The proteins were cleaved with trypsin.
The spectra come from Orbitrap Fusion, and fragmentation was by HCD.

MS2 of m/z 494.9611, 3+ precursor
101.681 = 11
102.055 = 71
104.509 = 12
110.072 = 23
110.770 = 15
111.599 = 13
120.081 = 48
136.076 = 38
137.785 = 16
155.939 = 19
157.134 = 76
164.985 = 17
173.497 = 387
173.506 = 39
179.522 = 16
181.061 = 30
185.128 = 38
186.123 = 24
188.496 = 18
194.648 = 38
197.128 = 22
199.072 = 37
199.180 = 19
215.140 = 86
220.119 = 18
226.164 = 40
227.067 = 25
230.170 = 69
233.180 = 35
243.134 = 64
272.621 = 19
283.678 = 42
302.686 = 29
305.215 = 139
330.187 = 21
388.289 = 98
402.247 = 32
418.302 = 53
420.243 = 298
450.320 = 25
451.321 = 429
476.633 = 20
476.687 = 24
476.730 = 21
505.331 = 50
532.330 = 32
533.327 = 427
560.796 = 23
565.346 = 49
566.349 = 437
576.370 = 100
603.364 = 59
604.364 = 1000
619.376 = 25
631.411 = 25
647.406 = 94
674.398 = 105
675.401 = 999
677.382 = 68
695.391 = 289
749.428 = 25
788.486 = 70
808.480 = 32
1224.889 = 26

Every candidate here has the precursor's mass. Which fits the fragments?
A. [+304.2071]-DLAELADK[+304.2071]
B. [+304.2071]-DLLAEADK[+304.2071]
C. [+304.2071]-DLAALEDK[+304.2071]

C. Matched b and y ions: 8 for A, 7 for B and 11 for C.

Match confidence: firm, 99%
Fragment annotation: 102.055 -> imm(E), 157.134 -> LA-28 internal, 185.128 -> LA internal, 215.140 -> LE-28 internal, 226.164 -> y1^2+, 243.134 -> LE internal, 283.678 -> y2^2+, 305.215 -> intact tag, 420.243 -> b1, 451.321 -> y1, 505.331 -> a2, 533.327 -> b2, 566.349 -> y2, 576.370 -> a3, 604.364 -> b3, 647.406 -> a4, 675.401 -> b4, 677.382 -> y3-18, 695.391 -> y3, 788.486 -> b5, 808.480 -> y4